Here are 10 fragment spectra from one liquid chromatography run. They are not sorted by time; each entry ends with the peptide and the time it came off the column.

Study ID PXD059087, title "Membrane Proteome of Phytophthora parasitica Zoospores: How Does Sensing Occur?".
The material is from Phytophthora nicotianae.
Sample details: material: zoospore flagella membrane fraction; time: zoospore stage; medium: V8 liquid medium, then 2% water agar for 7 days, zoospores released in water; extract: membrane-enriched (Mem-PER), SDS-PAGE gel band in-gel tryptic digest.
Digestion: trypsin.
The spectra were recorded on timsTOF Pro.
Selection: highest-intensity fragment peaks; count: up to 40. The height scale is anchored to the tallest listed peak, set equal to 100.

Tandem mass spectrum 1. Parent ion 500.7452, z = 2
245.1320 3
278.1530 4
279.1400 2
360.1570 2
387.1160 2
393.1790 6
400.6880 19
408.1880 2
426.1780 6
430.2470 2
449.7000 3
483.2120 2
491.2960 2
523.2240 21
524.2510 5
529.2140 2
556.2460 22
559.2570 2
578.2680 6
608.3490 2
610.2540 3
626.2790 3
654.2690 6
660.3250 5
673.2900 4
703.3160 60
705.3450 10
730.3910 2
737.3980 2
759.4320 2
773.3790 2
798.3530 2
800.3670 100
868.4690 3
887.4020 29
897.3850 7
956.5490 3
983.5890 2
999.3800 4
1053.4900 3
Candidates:
  LSPFYDMK, 99%
Annotated peaks:
245.1320 3 none
278.1530 4 y2
279.1400 2 none
360.1570 2 none
387.1160 2 none
393.1790 6 y3
400.6880 19 y6++
408.1880 2 none
426.1780 6 none
430.2470 2 none
449.7000 3 none
483.2120 2 none
491.2960 2 none
523.2240 21 int PFYD
524.2510 5 none
529.2140 2 none
556.2460 22 y4
559.2570 2 none
578.2680 6 none
608.3490 2 none
610.2540 3 none
626.2790 3 none
654.2690 6 none
660.3250 5 none
673.2900 4 none
703.3160 60 y5
705.3450 10 none
730.3910 2 none
737.3980 2 none
759.4320 2 none
773.3790 2 none
798.3530 2 none
800.3670 100 y6
868.4690 3 none
887.4020 29 y7
897.3850 7 none
956.5490 3 none
983.5890 2 none
999.3800 4 none
1053.4900 3 none
Recorded at 25.3 min

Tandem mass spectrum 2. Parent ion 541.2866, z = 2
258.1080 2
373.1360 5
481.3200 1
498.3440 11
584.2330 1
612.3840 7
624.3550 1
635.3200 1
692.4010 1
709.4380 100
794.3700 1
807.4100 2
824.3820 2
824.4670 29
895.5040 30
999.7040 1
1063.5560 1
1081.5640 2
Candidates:
  DAADPNPLIR, 99%
Annotated peaks:
258.1080 2 b3
373.1360 5 b4
481.3200 1 y4-NH3
498.3440 11 y4
584.2330 1 b6
612.3840 7 y5
624.3550 1 none
635.3200 1 none
692.4010 1 none
709.4380 100 y6
794.3700 1 b8
807.4100 2 none
824.3820 2 none
824.4670 29 y7
895.5040 30 y8
999.7040 1 none
1063.5560 1 none
1081.5640 2 precursor
Recorded at 20.1 min

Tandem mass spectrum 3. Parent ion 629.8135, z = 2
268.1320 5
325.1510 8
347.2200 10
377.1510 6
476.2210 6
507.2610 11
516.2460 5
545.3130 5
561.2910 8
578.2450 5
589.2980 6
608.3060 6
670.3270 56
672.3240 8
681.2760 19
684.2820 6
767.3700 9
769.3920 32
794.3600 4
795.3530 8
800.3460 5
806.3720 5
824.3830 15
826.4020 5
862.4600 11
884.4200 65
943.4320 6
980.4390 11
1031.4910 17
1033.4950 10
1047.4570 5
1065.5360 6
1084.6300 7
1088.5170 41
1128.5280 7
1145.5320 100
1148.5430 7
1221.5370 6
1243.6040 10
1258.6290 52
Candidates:
  IGGFDVYC(cam)TVK, 99%
Annotated peaks:
268.1320 5 none
325.1510 8 none
347.2200 10 none
377.1510 6 none
476.2210 6 none
507.2610 11 y4
516.2460 5 y8++
545.3130 5 none
561.2910 8 none
578.2450 5 none
589.2980 6 b6
608.3060 6 none
670.3270 56 y5
672.3240 8 none
681.2760 19 none
684.2820 6 none
767.3700 9 none
769.3920 32 y6
794.3600 4 none
795.3530 8 none
800.3460 5 none
806.3720 5 none
824.3830 15 none
826.4020 5 none
862.4600 11 none
884.4200 65 y7
943.4320 6 none
980.4390 11 none
1031.4910 17 y8
1033.4950 10 none
1047.4570 5 none
1065.5360 6 none
1084.6300 7 none
1088.5170 41 y9
1128.5280 7 none
1145.5320 100 y10
1148.5430 7 none
1221.5370 6 none
1243.6040 10 none
1258.6290 52 none
Recorded at 27.4 min

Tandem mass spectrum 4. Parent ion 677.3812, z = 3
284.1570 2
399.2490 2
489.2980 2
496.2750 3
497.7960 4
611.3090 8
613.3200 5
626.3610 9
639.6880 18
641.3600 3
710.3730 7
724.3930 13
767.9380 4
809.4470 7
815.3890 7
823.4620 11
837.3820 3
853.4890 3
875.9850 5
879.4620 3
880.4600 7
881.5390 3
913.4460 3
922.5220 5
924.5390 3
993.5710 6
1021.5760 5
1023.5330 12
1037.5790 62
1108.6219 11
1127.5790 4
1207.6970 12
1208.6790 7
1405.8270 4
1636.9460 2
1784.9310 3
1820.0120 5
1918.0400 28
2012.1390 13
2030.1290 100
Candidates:
  IPADVEVVVAPSQVHAATVK, 99%
Annotated peaks:
284.1570 2 none
399.2490 2 none
489.2980 2 y5
496.2750 3 b5
497.7960 4 none
611.3090 8 int PADVEV
613.3200 5 none
626.3610 9 y6
639.6880 18 y19+++
641.3600 3 none
710.3730 7 none
724.3930 13 b7
767.9380 4 y15++
809.4470 7 none
815.3890 7 none
823.4620 11 b8
837.3820 3 none
853.4890 3 y8
875.9850 5 none
879.4620 3 none
880.4600 7 none
881.5390 3 none
913.4460 3 none
922.5220 5 b9
924.5390 3 none
993.5710 6 b10
1021.5760 5 none
1023.5330 12 none
1037.5790 62 y10
1108.6219 11 y11
1127.5790 4 none
1207.6970 12 y12
1208.6790 7 none
1405.8270 4 y14
1636.9460 2 none
1784.9310 3 b18
1820.0120 5 y18
1918.0400 28 none
2012.1390 13 none
2030.1290 100 precursor
Recorded at 27.4 min

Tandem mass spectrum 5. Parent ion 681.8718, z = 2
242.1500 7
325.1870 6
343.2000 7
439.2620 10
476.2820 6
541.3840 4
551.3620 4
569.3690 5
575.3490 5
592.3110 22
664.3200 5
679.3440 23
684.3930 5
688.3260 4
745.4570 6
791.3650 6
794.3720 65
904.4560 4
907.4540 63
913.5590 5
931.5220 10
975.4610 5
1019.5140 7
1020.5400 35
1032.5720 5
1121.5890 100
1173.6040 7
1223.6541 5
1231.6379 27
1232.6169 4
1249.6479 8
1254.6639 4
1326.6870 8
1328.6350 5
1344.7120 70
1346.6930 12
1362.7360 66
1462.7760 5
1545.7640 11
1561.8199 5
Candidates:
  LQTLLDSPGQYK, 99%
Annotated peaks:
242.1500 7 b2
325.1870 6 b3-H2O
343.2000 7 b3
439.2620 10 b4-NH3
476.2820 6 none
541.3840 4 none
551.3620 4 b5-H2O
569.3690 5 b5
575.3490 5 none
592.3110 22 y5
664.3200 5 none
679.3440 23 y6
684.3930 5 b6
688.3260 4 none
745.4570 6 none
791.3650 6 none
794.3720 65 y7
904.4560 4 none
907.4540 63 y8
913.5590 5 none
931.5220 10 none
975.4610 5 none
1019.5140 7 none
1020.5400 35 y9
1032.5720 5 none
1121.5890 100 y10
1173.6040 7 none
1223.6541 5 none
1231.6379 27 y11-H2O
1232.6169 4 y11-NH3
1249.6479 8 y11
1254.6639 4 none
1326.6870 8 none
1328.6350 5 none
1344.7120 70 none
1346.6930 12 none
1362.7360 66 precursor
1462.7760 5 none
1545.7640 11 none
1561.8199 5 none
Likely interfering peptide: SLETGEAVVLTSR [z=2] - y4 476.2820, y7 745.4570, y9 931.5220, y10 1032.5720
Recorded at 24.2 min

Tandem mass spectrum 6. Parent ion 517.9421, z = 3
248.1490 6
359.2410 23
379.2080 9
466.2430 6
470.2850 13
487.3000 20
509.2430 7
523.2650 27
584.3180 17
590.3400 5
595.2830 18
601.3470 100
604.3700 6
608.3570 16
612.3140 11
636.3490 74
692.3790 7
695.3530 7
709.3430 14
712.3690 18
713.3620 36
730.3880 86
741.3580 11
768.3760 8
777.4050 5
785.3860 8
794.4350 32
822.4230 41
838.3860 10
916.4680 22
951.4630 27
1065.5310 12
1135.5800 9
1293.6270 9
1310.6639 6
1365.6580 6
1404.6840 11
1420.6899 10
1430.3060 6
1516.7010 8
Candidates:
  IQHSGLWENQALR, 99%
Annotated peaks:
248.1490 6 none
359.2410 23 y3
379.2080 9 b3
466.2430 6 b4
470.2850 13 none
487.3000 20 y4
509.2430 7 none
523.2650 27 b5
584.3180 17 y5-NH3
590.3400 5 none
595.2830 18 none
601.3470 100 y5
604.3700 6 none
608.3570 16 a6
612.3140 11 none
636.3490 74 b6
692.3790 7 none
695.3530 7 none
709.3430 14 none
712.3690 18 y6-H2O
713.3620 36 y6-NH3
730.3880 86 y6
741.3580 11 none
768.3760 8 none
777.4050 5 none
785.3860 8 none
794.4350 32 a7
822.4230 41 b7
838.3860 10 none
916.4680 22 y7
951.4630 27 b8
1065.5310 12 none
1135.5800 9 none
1293.6270 9 y11-NH3
1310.6639 6 y11
1365.6580 6 none
1404.6840 11 none
1420.6899 10 none
1430.3060 6 none
1516.7010 8 none
Recorded at 17.7 min

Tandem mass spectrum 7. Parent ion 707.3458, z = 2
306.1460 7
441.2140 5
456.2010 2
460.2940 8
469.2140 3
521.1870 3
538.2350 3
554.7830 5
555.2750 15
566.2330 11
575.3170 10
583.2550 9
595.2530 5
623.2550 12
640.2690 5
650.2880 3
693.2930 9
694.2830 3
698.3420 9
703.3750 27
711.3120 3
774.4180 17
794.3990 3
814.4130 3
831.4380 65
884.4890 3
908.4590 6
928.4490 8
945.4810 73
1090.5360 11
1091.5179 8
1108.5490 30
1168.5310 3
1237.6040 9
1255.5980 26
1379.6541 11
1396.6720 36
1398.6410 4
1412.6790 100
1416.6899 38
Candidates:
  TGFYNGAQDTLAR, 99%
Annotated peaks:
306.1460 7 b3
441.2140 5 a4
456.2010 2 none
460.2940 8 y4
469.2140 3 b4
521.1870 3 none
538.2350 3 none
554.7830 5 y10++
555.2750 15 none
566.2330 11 b5-NH3
575.3170 10 y5
583.2550 9 b5
595.2530 5 none
623.2550 12 b6-NH3
640.2690 5 b6
650.2880 3 none
693.2930 9 b7-H2O
694.2830 3 b7-NH3
698.3420 9 precursor-H2O++
703.3750 27 y6
711.3120 3 b7
774.4180 17 y7
794.3990 3 none
814.4130 3 y8-NH3
831.4380 65 y8
884.4890 3 none
908.4590 6 none
928.4490 8 y9-NH3
945.4810 73 y9
1090.5360 11 y10-H2O
1091.5179 8 y10-NH3
1108.5490 30 y10
1168.5310 3 b11
1237.6040 9 y11-H2O
1255.5980 26 y11
1379.6541 11 none
1396.6720 36 none
1398.6410 4 none
1412.6790 100 none
1416.6899 38 none
Recorded at 19.8 min

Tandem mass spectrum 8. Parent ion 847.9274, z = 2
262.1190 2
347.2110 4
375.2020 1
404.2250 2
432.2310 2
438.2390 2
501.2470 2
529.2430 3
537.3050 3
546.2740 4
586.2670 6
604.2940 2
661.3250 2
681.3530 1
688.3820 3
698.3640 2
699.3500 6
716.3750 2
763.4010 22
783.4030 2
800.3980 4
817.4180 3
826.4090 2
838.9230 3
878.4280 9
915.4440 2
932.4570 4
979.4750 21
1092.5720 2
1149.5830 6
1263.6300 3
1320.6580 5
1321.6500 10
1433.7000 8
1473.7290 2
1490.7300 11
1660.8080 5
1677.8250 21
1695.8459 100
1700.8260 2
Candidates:
  GFGIGNGLTDPEVQYK, 99%
Annotated peaks:
262.1190 2 b3
347.2110 4 a4
375.2020 1 b4
404.2250 2 none
432.2310 2 b5
438.2390 2 y3
501.2470 2 none
529.2430 3 b6-NH3
537.3050 3 y4
546.2740 4 b6
586.2670 6 b7-NH3
604.2940 2 none
661.3250 2 none
681.3530 1 none
688.3820 3 a8
698.3640 2 b8-H2O
699.3500 6 b8-NH3
716.3750 2 b8
763.4010 22 y6
783.4030 2 none
800.3980 4 b9-NH3
817.4180 3 b9
826.4090 2 none
838.9230 3 precursor-H2O++
878.4280 9 y7
915.4440 2 none
932.4570 4 b10
979.4750 21 y8
1092.5720 2 y9
1149.5830 6 y10
1263.6300 3 y11
1320.6580 5 y12
1321.6500 10 none
1433.7000 8 y13
1473.7290 2 y14-NH3
1490.7300 11 y14
1660.8080 5 none
1677.8250 21 none
1695.8459 100 none
1700.8260 2 none
Recorded at 30.2 min

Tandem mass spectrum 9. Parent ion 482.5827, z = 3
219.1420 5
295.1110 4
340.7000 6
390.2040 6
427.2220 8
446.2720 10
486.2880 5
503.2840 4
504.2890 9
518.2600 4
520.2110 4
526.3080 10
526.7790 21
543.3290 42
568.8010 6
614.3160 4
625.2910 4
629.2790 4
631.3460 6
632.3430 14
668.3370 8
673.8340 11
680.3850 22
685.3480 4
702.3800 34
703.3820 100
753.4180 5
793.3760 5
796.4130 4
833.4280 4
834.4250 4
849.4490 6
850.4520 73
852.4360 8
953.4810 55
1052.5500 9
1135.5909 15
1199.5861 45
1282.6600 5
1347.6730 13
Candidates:
  VFM(ox)VTGDHPLTGR, 99%
Annotated peaks:
219.1420 5 none
295.1110 4 int FM(ox)
340.7000 6 y6++
390.2040 6 none
427.2220 8 none
446.2720 10 y4
486.2880 5 none
503.2840 4 none
504.2890 9 none
518.2600 4 y10-NH3++
520.2110 4 none
526.3080 10 none
526.7790 21 y10++
543.3290 42 y5
568.8010 6 none
614.3160 4 none
625.2910 4 none
629.2790 4 none
631.3460 6 none
632.3430 14 none
668.3370 8 none
673.8340 11 y12++
680.3850 22 y6
685.3480 4 none
702.3800 34 none
703.3820 100 none
753.4180 5 none
793.3760 5 none
796.4130 4 none
833.4280 4 none
834.4250 4 y8-H2O
849.4490 6 none
850.4520 73 none
852.4360 8 y8
953.4810 55 y9
1052.5500 9 y10
1135.5909 15 y11-CH4SO
1199.5861 45 y11
1282.6600 5 y12-CH4SO
1347.6730 13 none
Likely interfering peptide: LFAQLNEK [z=2] - y4 503.2840, y5 631.3460, y6 702.3800, y7 849.4490
Recorded at 17.9 min

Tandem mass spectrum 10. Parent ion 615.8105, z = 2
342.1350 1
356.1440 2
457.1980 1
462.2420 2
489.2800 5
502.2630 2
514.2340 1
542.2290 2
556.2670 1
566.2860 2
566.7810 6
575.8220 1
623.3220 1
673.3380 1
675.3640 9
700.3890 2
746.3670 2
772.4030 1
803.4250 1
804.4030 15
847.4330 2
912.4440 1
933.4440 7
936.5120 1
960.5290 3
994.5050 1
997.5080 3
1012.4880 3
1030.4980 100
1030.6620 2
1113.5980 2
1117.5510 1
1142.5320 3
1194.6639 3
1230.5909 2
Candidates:
  VTPEEWGLGSR, 99%
Annotated peaks:
342.1350 1 none
356.1440 2 int PEE
457.1980 1 int TPEE
462.2420 2 none
489.2800 5 y5
502.2630 2 none
514.2340 1 none
542.2290 2 int PEEW
556.2670 1 b5
566.2860 2 y10++
566.7810 6 none
575.8220 1 none
623.3220 1 none
673.3380 1 none
675.3640 9 y6
700.3890 2 none
746.3670 2 none
772.4030 1 none
803.4250 1 none
804.4030 15 y7
847.4330 2 none
912.4440 1 b8
933.4440 7 y8
936.5120 1 none
960.5290 3 none
994.5050 1 none
997.5080 3 none
1012.4880 3 y9-H2O
1030.4980 100 y9
1030.6620 2 none
1113.5980 2 none
1117.5510 1 none
1142.5320 3 none
1194.6639 3 none
1230.5909 2 none
Recorded at 23.6 min